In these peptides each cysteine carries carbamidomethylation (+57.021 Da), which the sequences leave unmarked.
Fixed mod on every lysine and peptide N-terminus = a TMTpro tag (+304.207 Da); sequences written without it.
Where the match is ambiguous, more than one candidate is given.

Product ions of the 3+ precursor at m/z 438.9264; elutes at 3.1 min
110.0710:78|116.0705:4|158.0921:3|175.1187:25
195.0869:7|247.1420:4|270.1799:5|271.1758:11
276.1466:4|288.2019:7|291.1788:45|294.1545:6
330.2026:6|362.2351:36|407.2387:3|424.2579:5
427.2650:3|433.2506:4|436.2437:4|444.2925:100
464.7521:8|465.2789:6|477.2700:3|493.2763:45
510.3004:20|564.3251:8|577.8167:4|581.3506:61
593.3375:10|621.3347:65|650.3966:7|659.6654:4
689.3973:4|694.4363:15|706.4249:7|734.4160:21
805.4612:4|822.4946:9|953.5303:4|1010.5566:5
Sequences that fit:
1. GMQLHGVLR (prob. 99%)
Calculated mass: 1313.7563 Da; Mass error: +0.8 ppm; Bond coverage: 8 of 8; Species: Homo sapiens; Order not shown by the fragments: none
Explained peaks: y1 +R at 175.1187 | y2 +L at 288.2019 | y4 +GV at 444.2925 | y5 +H at 581.3506 | y5^2 at 291.1788 | y6 +L at 694.4363 | y7 +Q at 822.4946 | y8 +M at 953.5303 | y8^2 at 477.2700 | b1 +G at 362.2351 | b2 +M at 493.2763 | b3 +Q at 621.3347 | b4 +L at 734.4160 | b5^2 +H at 436.2437 | b6^2 +G at 464.7521 | y1-17 at 158.0921 | y2-17 at 271.1758 | y4-17 at 427.2650 | y5-17 at 564.3251 | y7-17 at 805.4612 | a2 at 465.2789 | a3 at 593.3375 | a4 at 706.4249 | p-17^3 at 433.2506 | int. HG at 195.0869 | int. GVL at 270.1799 | int. HGV at 294.1545 | int. LHGV at 407.2387 | imm H at 110.0710

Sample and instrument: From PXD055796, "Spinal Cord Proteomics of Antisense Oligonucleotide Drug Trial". Species: Homo sapiens. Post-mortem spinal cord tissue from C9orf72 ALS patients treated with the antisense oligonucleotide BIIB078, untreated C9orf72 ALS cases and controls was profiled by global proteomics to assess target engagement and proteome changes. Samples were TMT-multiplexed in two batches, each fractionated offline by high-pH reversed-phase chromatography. The sample: run type: fraction series; material: spinal cord tissue; extract: high-pH reversed-phase peptide fraction; fraction: 05. The digesting enzyme was trypsin. Instrument: Orbitrap Astral; fragmentation: HCD.